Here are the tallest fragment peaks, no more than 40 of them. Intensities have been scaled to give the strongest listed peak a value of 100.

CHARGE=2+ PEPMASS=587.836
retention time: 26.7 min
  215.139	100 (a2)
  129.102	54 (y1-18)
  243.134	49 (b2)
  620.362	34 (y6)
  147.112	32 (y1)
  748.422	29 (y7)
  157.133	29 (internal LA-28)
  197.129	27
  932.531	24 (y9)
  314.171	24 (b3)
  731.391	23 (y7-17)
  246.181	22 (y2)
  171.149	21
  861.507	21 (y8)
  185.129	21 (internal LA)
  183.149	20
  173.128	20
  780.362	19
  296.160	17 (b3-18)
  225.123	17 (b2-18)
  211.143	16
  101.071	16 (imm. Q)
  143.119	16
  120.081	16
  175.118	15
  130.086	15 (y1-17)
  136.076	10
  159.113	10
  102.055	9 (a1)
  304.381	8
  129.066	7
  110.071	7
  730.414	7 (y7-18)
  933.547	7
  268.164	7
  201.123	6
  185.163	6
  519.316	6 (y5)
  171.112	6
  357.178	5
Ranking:
- ELALQTSSVVK	secure, 99%
Chemical formula: C51H91N13O18
Bond coverage: 7 of 10
Protein match: Helicase ATP-binding domain-containing protein (PCOR1329_LOCUS14244, A0ABN9QR87)
Location: 67-77
Order taken from the database: E1-L2, S7-V9

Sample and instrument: The material is from Prorocentrum donghaiense. The sample: material: cells (field phytoplankton); setting: coastal sea, dinoflagellate bloom area; extract: tryptic peptides, high-pH reversed-phase fraction. The digest was prepared with trypsin. Instrument and fragmentation method: Q Exactive HF, HCD.